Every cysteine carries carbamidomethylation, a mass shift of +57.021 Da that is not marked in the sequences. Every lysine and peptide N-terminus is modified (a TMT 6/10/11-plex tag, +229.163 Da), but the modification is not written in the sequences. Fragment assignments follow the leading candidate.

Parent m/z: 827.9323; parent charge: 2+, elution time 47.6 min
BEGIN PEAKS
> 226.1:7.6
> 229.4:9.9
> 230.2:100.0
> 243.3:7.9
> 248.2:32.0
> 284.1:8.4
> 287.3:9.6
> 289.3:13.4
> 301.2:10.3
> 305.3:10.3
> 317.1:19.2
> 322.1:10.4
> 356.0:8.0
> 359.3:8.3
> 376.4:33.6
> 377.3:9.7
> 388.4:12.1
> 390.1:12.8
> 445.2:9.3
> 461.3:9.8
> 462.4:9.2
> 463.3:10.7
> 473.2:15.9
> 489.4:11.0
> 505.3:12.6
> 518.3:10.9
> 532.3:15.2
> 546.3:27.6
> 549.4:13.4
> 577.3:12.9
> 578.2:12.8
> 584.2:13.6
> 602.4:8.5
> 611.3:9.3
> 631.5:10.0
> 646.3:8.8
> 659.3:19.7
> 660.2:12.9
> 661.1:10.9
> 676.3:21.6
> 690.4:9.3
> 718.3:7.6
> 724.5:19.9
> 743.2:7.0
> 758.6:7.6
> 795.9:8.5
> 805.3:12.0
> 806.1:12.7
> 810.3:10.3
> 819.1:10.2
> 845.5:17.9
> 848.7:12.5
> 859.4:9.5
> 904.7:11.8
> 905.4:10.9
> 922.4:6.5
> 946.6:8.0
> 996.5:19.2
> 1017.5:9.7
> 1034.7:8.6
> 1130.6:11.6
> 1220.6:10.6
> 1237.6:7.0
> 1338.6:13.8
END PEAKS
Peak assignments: 322.1 (y_2), 549.4 (y_4), 810.3 (y_6), 996.5 (y_7), 1237.6 (y_9), 1338.6 (y_10), 317.1 (b_1), 546.3 (b_3), 659.3 (b_4), 845.5 (b_5), 946.6 (b_6), 1220.6 (b_8), 532.3 (y_4-NH3), 289.3 (a_1), 390.1 (a_2), 518.3 (a_3), 631.5 (a_4), 819.1 (prec-H2O++)
Best hit: STQIWTCNLFR
Probability: 0.99
Other candidates: n/a
PTMs: only the fixed ones
Calculated monoisotopic mass: 1653.8500 Da
Intensity explained: 29%
Cleavages seen: 9 of 10
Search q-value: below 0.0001
Protein match: Ectonucleotide pyrophosphatase/phosphodiesterase family member 3 (Enpp3, Q6DYE8)
Location: 92-102
Taxon: Mus musculus
Measured neutral mass: 1653.850 Da
Stretches of unproven order: F10-R11

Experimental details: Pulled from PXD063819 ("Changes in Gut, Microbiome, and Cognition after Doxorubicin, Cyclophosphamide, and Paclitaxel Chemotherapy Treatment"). The sample was taken from Mus musculus. The protein sample was treated with trypsin for digestion. Mass spectrometer used: Orbitrap Eclipse. Low-resolution MS/MS; allow 0.5 m/z on fragment masses.